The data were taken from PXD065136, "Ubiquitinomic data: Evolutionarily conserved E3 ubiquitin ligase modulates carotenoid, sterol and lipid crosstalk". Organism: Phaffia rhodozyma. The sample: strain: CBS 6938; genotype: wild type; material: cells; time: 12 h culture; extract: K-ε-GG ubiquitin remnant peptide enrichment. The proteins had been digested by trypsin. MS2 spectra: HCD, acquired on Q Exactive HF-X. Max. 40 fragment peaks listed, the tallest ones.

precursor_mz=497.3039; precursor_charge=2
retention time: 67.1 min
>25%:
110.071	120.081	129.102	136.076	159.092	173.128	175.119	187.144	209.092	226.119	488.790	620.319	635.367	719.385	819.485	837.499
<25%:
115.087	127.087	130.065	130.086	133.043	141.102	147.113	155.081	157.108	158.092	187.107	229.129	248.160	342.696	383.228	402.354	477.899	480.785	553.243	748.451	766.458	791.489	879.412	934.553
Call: RAFLFIAR
Confidence in the match: 99%
Modifications: none
Formula: C48H76N14O9
Theoretical neutral mass: 992.5920 Da
Intensity explained: 37%
Backbone bonds with an ion: 5 of 7
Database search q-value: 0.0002
Protein: Mitochondrial 40s ribosomal protein mrp2 (A0A0F7SQW4)
Observed mass: 992.593 Da
Assigned peaks: 175.119 = y1; 488.790 = parent-17(2+); 120.081 = immonium F; 635.367 = b5; 837.499 = y7; 819.485 = b7; 158.092 = y1-17; 157.108 = y1-18; 791.489 = a7; 748.451 = b6; 229.129 = y2-17; 766.458 = y6